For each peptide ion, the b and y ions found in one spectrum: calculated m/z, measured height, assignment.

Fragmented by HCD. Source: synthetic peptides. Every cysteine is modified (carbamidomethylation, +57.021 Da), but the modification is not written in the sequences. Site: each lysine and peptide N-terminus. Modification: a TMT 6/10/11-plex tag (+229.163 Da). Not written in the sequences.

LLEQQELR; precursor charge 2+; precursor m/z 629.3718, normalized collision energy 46
175.119 100 y1
288.203 70 y2
343.254 86 b1
417.246 6 y3
456.338 68 b2
545.304 6 y4
585.381 78 b3
673.363 16 y5
713.440 33 b4
802.405 7 y6
841.498 11 b5
915.489 10 y7
970.541 3 b6

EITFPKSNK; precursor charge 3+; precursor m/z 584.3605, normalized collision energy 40
359.213 100 b1
376.276 43 y1
472.297 51 b2
490.319 19 y2
516.334 78 y5 2+
573.345 65 b3
577.351 44 y3
587.865 7 b6 2+
589.869 32 y6 2+
631.381 10 b7 2+
640.392 34 y7 2+
688.403 7 b8 2+
696.934 36 y8 2+
720.413 42 b4
934.609 8 y4
1031.661 34 y5

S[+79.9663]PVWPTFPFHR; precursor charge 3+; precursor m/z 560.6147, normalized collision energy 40
175.119 55 y1
278.653 16 y4 2+
312.178 12 y2
352.187 4 y5 2+
397.169 70 b1
451.238 6 y7 2+
459.246 17 y3
556.299 100 y4
593.290 85 b3
703.367 39 y5
779.369 25 b4
804.415 33 y6
901.468 46 y7
1087.547 3 y8

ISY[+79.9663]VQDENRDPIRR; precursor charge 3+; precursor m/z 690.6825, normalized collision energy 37
175.119 100 y1
271.182 22 y4 2+
328.696 3 y5 2+
343.254 21 b1
406.746 4 y6 2+
430.286 9 b2
463.768 10 y7 2+
528.289 29 y8 2+
541.357 51 y4
585.802 3 y9 2+
656.384 5 y5
673.316 9 b3
707.832 16 b9 2+
765.345 81 b10 2+
772.384 6 b4
870.414 6 b12 2+
948.464 10 b13 2+
1015.470 26 b6
1144.512 6 b7